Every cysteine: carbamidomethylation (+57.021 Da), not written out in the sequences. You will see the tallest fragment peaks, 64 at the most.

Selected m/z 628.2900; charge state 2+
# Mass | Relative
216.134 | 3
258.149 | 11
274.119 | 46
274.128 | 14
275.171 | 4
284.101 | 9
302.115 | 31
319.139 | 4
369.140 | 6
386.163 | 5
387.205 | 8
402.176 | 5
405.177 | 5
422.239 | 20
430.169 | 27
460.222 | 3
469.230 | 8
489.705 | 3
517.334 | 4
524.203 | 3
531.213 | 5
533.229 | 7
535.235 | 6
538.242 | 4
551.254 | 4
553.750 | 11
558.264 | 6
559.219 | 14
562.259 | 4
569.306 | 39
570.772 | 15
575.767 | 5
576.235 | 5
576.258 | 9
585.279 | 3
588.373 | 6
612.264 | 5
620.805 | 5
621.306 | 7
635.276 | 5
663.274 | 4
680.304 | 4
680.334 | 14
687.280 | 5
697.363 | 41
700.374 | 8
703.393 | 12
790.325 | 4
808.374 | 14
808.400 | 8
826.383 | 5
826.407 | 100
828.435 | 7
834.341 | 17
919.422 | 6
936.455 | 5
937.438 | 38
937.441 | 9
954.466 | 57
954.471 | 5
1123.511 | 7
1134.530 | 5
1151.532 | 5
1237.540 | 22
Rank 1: DWQEQFFQK
Estimated confidence: 99%
PTMs: none | Theoretical neutral mass: 1254.5669 Da | Matched intensity: 64% | Backbone bonds with an ion: 7 of 8 | Protein match: Enterotoxin (Amuc_0216, B2UMB0) | Neutral mass: 1254.565 Da | Residues the ladder does not order: Q8-K9
Peak annotations: 258.149 is y2-NH3; 274.119 is a2; 275.171 is y2; 284.101 is b2-H2O; 302.115 is b2; 386.163 is int(QEQ); 402.176 is a3; 405.177 is int(EQF); 422.239 is y3; 430.169 is b3; 469.230 is y7-NH3++; 559.219 is b4; 562.259 is y8-NH3++; 569.306 is y4; 570.772 is y8++; 680.334 is y5-NH3; 687.280 is b5; 697.363 is y5; 808.400 is y6-H2O; 826.407 is y6; 834.341 is b6; 936.455 is y7-H2O; 937.441 is y7-NH3; 954.466 is y7; 1123.511 is y8-NH3

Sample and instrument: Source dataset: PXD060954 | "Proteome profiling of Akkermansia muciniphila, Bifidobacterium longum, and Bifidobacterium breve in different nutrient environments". The analysed material came from Akkermansia muciniphila ATCC BAA-835. Sample conditions: strain: ATCC BAA-835; treatment: monoculture; medium: BHI base medium; material: cell pellet; time: 24 h. Proteolytic enzyme: trypsin. Acquired on timsTOF Pro.